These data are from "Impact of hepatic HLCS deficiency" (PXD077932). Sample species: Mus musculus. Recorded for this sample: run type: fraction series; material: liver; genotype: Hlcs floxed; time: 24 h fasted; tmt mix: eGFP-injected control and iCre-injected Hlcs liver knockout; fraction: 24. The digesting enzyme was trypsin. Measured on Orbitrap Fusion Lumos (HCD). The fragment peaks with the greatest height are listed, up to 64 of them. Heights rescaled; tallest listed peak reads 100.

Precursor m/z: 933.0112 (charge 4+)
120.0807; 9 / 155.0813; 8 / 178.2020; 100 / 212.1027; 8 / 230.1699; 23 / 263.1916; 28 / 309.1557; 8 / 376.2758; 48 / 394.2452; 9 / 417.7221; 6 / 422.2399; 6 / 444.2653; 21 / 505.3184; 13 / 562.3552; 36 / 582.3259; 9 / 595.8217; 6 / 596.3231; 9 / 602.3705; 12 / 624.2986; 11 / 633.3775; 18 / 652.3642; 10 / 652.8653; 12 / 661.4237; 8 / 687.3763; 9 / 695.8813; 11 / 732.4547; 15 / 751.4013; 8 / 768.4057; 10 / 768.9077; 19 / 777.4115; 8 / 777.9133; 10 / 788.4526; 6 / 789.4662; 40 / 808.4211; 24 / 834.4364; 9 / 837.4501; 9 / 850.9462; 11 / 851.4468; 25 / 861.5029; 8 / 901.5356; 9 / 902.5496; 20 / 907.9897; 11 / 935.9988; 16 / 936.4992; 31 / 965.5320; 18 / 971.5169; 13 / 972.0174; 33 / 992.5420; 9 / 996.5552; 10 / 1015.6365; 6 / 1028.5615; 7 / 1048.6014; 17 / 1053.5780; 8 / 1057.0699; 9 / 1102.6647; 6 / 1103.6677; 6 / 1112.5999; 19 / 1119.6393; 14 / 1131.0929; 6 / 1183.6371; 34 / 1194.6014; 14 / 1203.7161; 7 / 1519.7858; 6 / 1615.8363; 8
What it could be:
1. (tmt)-VDPQLVDGHLSYFLGAIGM(ox)PGLTSLIGVQEK(tmt) [0.98]
Molecular formula: C164[13C]8H276N38[15N]2O49S
Calculated mass: 3728.0265 Da
Explained intensity: 38%
Bond coverage: 18 of 30
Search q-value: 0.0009
Organism: Mus musculus
Observed mass: 3728.016 Da
Order taken from the database: V1-D2, P3-D7, L14-G15, I17-L22, G27-V28
Fragment annotation:
120.0807; 9 imm F / 155.0813; 8 unassigned / 178.2020; 100 unassigned / 212.1027; 8 unassigned / 230.1699; 23 tag ion / 263.1916; 28 unassigned / 309.1557; 8 unassigned / 376.2758; 48 y1 / 394.2452; 9 unassigned / 417.7221; 6 unassigned / 422.2399; 6 unassigned / 444.2653; 21 b2 / 505.3184; 13 y2 / 562.3552; 36 unassigned / 582.3259; 9 unassigned / 595.8217; 6 b9++ / 596.3231; 9 unassigned / 602.3705; 12 unassigned / 624.2986; 11 unassigned / 633.3775; 18 y3 / 652.3642; 10 b10++ / 652.8653; 12 b10++ M+1 / 661.4237; 8 unassigned / 687.3763; 9 unassigned / 695.8813; 11 b11++ / 732.4547; 15 unassigned / 751.4013; 8 unassigned / 768.4057; 10 b12-H2O++ / 768.9077; 19 unassigned / 777.4115; 8 b12++ / 777.9133; 10 b12++ M+1 / 788.4526; 6 unassigned / 789.4662; 40 y5 / 808.4211; 24 unassigned / 834.4364; 9 unassigned / 837.4501; 9 unassigned / 850.9462; 11 b13++ / 851.4468; 25 unassigned / 861.5029; 8 unassigned / 901.5356; 9 unassigned / 902.5496; 20 y6 / 907.9897; 11 unassigned / 935.9988; 16 b15++ / 936.4992; 31 b15++ M+1 / 965.5320; 18 unassigned / 971.5169; 13 b16++ / 972.0174; 33 unassigned / 992.5420; 9 unassigned / 996.5552; 10 b7 / 1015.6365; 6 y7 / 1028.5615; 7 unassigned / 1048.6014; 17 unassigned / 1053.5780; 8 b8 / 1057.0699; 9 unassigned / 1102.6647; 6 y8 / 1103.6677; 6 y8 M+1 / 1112.5999; 19 unassigned / 1119.6393; 14 unassigned / 1131.0929; 6 unassigned / 1183.6371; 34 unassigned / 1194.6014; 14 unassigned / 1203.7161; 7 y9 / 1519.7858; 6 unassigned / 1615.8363; 8 unassigned